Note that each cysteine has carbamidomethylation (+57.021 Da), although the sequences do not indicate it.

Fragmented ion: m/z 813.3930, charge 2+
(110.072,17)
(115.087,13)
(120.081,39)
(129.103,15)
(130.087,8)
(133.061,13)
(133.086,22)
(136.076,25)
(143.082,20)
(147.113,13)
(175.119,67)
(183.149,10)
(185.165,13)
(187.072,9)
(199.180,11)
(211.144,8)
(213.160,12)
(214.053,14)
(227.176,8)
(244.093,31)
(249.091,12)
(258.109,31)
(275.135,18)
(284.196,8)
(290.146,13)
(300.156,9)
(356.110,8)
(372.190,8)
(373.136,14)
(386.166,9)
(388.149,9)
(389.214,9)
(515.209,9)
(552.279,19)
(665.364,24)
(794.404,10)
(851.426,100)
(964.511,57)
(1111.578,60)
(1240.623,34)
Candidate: AADQEFLGELYVDR 0.99
Elemental formula: C72H108N18O25; Calculated mass: 1624.7733 Da; Precursor mass error: -1.1 ppm; Backbone bonds with an ion: 12 of 13; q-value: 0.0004; Order taken from the database: none
Annotated peaks:
  115.087 a2
  120.081 imm(F)
  136.076 imm(Y)
  143.082 b2
  175.119 y1
  187.072 int(AD)
  244.093 int(DQ)
  258.109 b3
  290.146 y2
  300.156 int(LGE)
  372.190 y3-NH3
  373.136 int(DQE)
  386.166 b4
  389.214 y3
  515.209 b5
  552.279 y4
  665.364 y5
  794.404 y6
  851.426 y7
  964.511 y8
  1111.578 y9
  1240.623 y10

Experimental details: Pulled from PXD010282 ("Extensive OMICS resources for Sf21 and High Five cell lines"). Species in the dataset: Spodoptera frugiperda and Trichoplusia ni. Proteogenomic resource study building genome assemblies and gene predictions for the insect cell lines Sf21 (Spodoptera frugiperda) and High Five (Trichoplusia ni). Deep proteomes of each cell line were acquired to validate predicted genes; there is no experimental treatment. Conditions of this sample: strain: Sf21; material: cells; extract: tryptic peptides, high pH reversed-phase prefractionated; method: MaxQuant Andromeda peak list, HCD FTMS. Digestion was done with trypsin. Fragments with a clear isotope pattern were recalculated as singly charged ions.